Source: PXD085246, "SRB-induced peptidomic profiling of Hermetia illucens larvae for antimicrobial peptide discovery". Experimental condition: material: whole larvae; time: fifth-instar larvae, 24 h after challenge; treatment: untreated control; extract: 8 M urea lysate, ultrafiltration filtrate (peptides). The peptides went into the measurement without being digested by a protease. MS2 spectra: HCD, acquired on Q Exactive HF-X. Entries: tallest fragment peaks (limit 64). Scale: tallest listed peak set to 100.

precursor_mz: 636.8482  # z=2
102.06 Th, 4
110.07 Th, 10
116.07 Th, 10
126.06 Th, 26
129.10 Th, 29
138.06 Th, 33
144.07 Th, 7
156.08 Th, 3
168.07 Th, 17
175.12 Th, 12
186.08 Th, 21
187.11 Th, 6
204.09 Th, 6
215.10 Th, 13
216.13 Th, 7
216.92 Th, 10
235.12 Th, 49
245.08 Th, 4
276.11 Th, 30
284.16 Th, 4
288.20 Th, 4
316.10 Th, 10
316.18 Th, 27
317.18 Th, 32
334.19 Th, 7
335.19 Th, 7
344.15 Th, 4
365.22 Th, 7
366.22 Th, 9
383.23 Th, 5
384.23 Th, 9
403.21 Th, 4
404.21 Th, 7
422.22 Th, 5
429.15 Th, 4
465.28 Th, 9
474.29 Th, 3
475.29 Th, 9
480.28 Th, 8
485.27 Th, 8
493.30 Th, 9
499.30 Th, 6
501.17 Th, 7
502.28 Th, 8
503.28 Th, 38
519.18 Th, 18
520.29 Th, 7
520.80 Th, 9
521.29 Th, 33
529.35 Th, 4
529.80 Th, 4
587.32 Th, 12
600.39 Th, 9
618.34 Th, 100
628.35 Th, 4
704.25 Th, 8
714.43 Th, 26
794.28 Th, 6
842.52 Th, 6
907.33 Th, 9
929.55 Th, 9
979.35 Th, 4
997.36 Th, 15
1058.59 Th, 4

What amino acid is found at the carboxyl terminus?
R (arginine).

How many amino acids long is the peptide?
It has 11 residues.

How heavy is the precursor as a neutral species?
1271.682 Da, from (m/z − 1.00728) × 2.

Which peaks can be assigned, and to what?
175.12,y1
288.20,y2
529.35,y4
600.39,y5
714.43,y6
842.52,y7
929.55,y8
465.28,y8 2+
1058.59,y9
529.80,y9 2+
587.32,y10 2+
215.10,b2
344.15,b3
520.80,y9-H2O 2+
521.29,y9-NH3 2+
187.11,a2
102.06,immonium E

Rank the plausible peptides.
VDESKNAQILR
P(correct): 99%